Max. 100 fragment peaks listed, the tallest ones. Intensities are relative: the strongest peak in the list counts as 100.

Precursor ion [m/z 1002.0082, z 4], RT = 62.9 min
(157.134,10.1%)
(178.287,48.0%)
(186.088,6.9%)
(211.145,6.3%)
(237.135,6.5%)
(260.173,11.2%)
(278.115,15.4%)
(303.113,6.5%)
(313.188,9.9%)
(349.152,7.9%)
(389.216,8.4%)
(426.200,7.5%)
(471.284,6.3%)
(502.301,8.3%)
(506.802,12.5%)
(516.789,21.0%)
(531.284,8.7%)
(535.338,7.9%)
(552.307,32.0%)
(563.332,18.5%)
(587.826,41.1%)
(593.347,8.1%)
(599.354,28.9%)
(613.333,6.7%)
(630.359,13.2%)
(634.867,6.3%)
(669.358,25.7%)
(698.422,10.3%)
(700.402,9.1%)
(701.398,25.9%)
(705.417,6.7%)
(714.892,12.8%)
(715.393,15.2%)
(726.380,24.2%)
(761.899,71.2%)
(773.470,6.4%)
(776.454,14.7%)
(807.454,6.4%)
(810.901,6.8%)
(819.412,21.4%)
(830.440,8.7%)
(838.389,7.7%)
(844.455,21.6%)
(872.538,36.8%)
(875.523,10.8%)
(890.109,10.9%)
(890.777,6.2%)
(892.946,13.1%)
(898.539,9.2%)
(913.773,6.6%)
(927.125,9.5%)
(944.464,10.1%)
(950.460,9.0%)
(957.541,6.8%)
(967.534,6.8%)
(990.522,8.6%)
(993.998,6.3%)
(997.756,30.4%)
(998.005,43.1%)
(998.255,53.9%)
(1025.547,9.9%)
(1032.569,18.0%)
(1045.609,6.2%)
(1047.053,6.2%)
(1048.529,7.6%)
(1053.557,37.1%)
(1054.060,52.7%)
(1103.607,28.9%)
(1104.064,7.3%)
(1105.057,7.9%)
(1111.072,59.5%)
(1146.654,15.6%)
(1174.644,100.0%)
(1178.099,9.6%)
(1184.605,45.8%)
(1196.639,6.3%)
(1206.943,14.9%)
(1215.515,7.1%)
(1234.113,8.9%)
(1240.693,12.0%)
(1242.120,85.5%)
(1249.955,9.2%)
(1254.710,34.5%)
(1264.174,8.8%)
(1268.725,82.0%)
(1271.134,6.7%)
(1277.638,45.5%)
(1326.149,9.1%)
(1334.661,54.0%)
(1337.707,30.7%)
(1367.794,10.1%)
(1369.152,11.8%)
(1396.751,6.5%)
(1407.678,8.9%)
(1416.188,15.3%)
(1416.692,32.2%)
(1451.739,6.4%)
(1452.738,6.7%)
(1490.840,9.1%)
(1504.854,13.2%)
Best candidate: AIQLHPLVC(cam)AAYNADFDGDQMAVHVPLTLE(me)AQLE(me)AR, fair; else AIQLHPLVC(cam)AAYNADFDGDQMAVHVPLTLE(me)AQLEAR(me), speculative
Same sequence; the site is what is uncertain.
Measured neutral mass: 4004.004 Da
Annotation for the leading candidate: b11 1174.644, y22²⁺ 1242.120, y11 1268.725, b14²⁺ 761.899, y20²⁺ 1111.072, y24²⁺ 1334.661, precursor-NH3⁴⁺ M+2 998.255, y19²⁺ M+1 1054.060, y21²⁺ 1184.605, y23²⁺ 1277.638, precursor-NH3⁴⁺ M+1 998.005, b11²⁺ 587.826, y19²⁺ 1053.557, b8 872.538, y25²⁺ M+1 1416.692, b10²⁺ 552.307, b12 1337.707, precursor-NH3⁴⁺ 997.756, b10 1103.607, y6 701.398, b12²⁺ 669.358, b13²⁺ 726.380, y7 844.455, b15²⁺ 819.412, b9²⁺ 516.789, b5 563.332, b9 1032.569, a11 1146.654, internal YN 278.115, y25²⁺ 1416.188, y5 630.359, y13 1504.854, b16²⁺ 892.946, b25²⁺ 1369.152, y24³⁺ 890.109, a2 157.134, y25³⁺ 944.464, y12 1367.794, b3 313.188, y24-NH3²⁺ 1326.149, b17²⁺ 950.460, y25-NH3²⁺ 1407.678, y3 389.216, y4 502.301, internal AYN 349.152, a5 535.338, internal NA 186.088, y17²⁺ 967.534, b15-NH3²⁺ 810.901, y8 957.541, y5-NH3 613.333, b13 M+1 1452.738, internal VH 237.135, internal C(cam)AA 303.113, b13 1451.739, b7 773.470, internal LTLE(me) 471.284, y11²⁺ 634.867, internal PL 211.145

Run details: The sample originates from Escherichia coli. Sample details: fraction: peptide SEC fraction 5. Digested with trypsin. The spectra come from Orbitrap Fusion Lumos, and fragmentation was by HCD.